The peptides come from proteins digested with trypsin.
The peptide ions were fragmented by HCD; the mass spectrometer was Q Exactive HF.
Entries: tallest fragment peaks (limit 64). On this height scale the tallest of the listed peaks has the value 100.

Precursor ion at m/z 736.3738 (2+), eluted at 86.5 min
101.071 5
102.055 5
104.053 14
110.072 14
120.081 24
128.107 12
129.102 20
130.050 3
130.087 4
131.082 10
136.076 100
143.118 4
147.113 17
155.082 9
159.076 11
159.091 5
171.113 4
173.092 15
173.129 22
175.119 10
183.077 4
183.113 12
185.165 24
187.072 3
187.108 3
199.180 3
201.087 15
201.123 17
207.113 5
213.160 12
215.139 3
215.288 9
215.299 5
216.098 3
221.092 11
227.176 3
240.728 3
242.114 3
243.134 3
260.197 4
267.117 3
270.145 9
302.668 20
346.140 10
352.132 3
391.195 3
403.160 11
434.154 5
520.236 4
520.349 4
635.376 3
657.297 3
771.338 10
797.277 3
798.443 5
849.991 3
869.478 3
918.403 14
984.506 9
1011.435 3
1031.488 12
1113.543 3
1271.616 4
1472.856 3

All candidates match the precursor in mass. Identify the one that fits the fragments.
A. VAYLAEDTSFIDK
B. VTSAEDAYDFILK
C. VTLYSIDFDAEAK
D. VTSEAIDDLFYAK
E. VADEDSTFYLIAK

The peptide is VTSAEDAYDFILK (B). The matched b and y ions number 2 for A, 10 for B, 3 for C, 4 for D and 2 for E.

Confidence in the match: 99%
Fragment matches: 102.06 Imm-E, 120.08 Imm-F, 129.10 y1-18, 130.09 y1-17, 131.08 int SA-28, 136.08 Imm-Y, 147.11 y1, 159.08 int SA, 173.09 int AE-28, 173.13 a2, 183.08 int AE-18, 183.11 b2-18, 187.07 int DA, 199.18 int IL-28, 201.09 int AE, 201.12 b2, 227.18 int IL, 260.20 y2, 270.15 b3-18, 520.35 y4, 635.38 y5, 798.44 y6, 869.48 y7, 984.51 y8, 1113.54 y9, 1271.62 y11